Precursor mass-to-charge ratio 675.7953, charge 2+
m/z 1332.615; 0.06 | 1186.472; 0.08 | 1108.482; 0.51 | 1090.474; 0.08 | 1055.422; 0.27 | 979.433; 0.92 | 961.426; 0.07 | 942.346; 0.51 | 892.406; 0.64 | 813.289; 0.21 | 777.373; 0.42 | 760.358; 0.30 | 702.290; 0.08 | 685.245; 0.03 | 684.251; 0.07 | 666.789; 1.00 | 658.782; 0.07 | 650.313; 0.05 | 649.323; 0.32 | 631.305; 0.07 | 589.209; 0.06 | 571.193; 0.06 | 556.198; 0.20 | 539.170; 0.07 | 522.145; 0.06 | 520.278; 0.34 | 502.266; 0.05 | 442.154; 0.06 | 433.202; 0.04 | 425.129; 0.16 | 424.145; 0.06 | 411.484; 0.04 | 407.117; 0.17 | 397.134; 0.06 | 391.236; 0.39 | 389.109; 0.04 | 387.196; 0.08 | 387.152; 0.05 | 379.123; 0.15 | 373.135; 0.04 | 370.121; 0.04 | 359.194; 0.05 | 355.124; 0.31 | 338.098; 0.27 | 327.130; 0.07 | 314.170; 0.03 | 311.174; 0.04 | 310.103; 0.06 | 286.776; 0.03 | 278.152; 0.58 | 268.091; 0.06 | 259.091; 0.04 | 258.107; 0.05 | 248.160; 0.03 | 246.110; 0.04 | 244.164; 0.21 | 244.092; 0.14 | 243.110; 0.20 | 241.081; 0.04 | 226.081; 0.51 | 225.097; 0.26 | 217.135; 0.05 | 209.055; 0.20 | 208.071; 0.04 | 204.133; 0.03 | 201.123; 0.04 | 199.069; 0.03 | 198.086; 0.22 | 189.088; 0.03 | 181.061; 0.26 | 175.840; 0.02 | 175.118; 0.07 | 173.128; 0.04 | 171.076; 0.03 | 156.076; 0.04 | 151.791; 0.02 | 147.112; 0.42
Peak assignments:
147.112: y1
225.097: b2-H2O
226.081: b2-NH3
241.081: int. EE-H2O
243.110: b2
244.092: int. NE
258.107: int. QE
259.091: int. EE
278.152: y2
355.124: b3-NH3
373.135: int. DQE
387.152: int. QEE
391.236: y3
442.154: b4-NH3
502.266: y4-H2O
520.278: y4
556.198: b5-H2O
631.305: y5-H2O
649.323: y5
666.789: prec-H2O^2+
684.251: b6-H2O
685.245: b6-NH3
760.358: y6-NH3
777.373: y6
813.289: b7-H2O
892.406: y7
942.346: b8-H2O
961.426: y8-H2O
979.433: y8
1055.422: b9-H2O
1090.474: y9-H2O
1108.482: y9
1186.472: b10-H2O
Putative peptide: QNESDQEELMK (confident, 99%)
Modified residues: none
Chemical formula: C53H87N15O24S
Theoretical neutral mass: 1349.5769 Da
Error: -0.6 ppm
Cleavages seen: 9 of 10
Measured neutral mass: 1349.576 Da

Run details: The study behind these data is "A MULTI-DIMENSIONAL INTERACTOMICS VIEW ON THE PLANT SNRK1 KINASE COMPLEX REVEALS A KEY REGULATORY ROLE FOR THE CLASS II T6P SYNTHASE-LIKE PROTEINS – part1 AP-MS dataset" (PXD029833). The specimen is from Arabidopsis thaliana. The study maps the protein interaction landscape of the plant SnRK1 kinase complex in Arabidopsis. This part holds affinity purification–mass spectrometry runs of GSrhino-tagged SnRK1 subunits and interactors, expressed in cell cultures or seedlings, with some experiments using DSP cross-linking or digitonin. Peptides were produced with trypsin as the protease.